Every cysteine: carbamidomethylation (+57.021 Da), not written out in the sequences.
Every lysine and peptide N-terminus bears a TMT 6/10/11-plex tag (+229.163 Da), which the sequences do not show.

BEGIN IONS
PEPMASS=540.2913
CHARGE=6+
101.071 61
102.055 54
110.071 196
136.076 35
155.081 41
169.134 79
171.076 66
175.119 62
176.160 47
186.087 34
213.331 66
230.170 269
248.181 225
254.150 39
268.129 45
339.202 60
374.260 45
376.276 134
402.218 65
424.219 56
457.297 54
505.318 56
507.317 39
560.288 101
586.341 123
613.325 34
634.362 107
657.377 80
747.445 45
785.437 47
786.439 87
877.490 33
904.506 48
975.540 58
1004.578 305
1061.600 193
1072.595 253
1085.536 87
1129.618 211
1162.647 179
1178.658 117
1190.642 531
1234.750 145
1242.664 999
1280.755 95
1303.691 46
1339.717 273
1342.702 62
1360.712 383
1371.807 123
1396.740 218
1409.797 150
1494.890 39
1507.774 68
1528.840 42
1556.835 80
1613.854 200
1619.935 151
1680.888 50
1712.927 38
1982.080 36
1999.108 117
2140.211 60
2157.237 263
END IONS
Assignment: unknown
Precursor neutral mass: 3235.704 Da

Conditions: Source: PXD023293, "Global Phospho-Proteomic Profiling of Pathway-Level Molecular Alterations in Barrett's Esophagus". The sample was taken from Homo sapiens. Sample conditions: material: esophageal biopsy; multiplexed: Barrett's esophagus, paired adjacent normal and non-Barrett's control biopsies. Proteins were digested with trypsin. MS used: Q Exactive HF-X. These are deconvoluted peaks, so an ion of higher charge, the precursor included, can appear at its 1+ m/z.